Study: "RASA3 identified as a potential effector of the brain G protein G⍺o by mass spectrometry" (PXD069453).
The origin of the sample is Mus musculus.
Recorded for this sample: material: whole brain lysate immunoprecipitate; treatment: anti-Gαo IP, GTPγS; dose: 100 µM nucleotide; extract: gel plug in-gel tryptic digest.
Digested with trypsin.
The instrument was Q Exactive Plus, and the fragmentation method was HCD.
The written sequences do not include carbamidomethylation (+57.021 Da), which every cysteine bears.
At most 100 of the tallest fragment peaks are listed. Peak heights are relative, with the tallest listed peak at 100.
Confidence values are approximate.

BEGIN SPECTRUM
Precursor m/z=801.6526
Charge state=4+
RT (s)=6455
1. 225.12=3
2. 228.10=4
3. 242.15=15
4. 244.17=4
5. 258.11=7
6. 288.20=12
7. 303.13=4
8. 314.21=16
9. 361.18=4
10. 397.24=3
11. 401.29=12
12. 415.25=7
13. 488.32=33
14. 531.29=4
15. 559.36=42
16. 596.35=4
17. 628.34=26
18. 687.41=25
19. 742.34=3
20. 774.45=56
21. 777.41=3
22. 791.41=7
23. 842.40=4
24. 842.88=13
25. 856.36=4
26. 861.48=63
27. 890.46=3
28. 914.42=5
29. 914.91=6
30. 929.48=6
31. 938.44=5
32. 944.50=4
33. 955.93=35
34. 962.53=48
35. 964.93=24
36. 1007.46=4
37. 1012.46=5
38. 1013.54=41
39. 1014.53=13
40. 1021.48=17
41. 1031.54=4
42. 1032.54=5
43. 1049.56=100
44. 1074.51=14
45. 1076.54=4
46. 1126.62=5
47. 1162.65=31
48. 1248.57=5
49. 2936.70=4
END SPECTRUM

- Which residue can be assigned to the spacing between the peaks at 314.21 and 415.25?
  Subtraction gives 101.04, which matches the residue mass of threonine (T) (101.05).

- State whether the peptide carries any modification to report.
  No, there is none to report.

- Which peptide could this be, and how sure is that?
  SLLTQKPHCEETGSDSGTLLSTSSQASLLR, 0.99

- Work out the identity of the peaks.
  288.20 = y(2) | 303.13 = int(SSQ) | 314.21 = b(3) | 397.24 = b(4)-H2O | 401.29 = y(3) | 415.25 = b(4) | 488.32 = y(4) | 559.36 = y(5) | 687.41 = y(6) | 774.45 = y(7) | 861.48 = y(8) | 890.46 = y(18)++ | 914.42 = b(17)++ | 955.93 = b(18)-H2O++ | 962.53 = y(9) | 964.93 = b(18)++ | 1021.48 = b(19)++ | 1031.54 = y(10)-H2O | 1032.54 = y(10)-NH3 | 1049.56 = y(10) | 1162.65 = y(11)